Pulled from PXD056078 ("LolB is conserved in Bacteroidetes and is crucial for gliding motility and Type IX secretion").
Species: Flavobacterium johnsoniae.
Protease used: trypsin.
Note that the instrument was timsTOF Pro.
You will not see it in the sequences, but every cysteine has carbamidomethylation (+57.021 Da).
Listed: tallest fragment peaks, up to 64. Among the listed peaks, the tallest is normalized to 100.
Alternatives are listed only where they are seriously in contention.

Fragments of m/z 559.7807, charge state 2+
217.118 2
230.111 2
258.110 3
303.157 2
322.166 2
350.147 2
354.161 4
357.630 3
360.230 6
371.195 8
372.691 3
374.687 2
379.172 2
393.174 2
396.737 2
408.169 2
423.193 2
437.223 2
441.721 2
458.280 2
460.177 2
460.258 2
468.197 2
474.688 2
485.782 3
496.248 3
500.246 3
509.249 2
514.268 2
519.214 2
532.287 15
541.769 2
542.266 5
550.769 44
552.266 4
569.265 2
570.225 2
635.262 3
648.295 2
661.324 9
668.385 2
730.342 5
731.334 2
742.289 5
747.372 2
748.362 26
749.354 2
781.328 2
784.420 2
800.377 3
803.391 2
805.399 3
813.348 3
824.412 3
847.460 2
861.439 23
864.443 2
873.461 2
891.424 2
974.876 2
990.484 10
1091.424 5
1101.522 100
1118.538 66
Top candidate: QELSEGDKGR
Est. probability: 0.99
Mods: none
Formula: C44H75N15O19
Mass error: +9.4 ppm
Share of listed intensity explained: 38%
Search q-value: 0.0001
Source protein: RagB/SusD domain protein (Fjoh_4433, A5FBI4)
Species: Flavobacterium johnsoniae
Explained peaks: 230.111 (a2+), 258.110 (b2+), 322.166 (y6-H2O++), 354.161 (b3-NH3+), 360.230 (y3+), 371.195 (b3+), 374.687 (y7++), 514.268 (y5-H2O+), 532.287 (y5+), 550.769 (precursor-H2O++), 569.265 (b5-H2O+), 661.324 (y6+), 730.342 (y7-H2O+), 731.334 (y7-NH3+), 742.289 (b7-NH3+), 748.362 (y7+), 861.439 (y8+), 990.484 (y9+)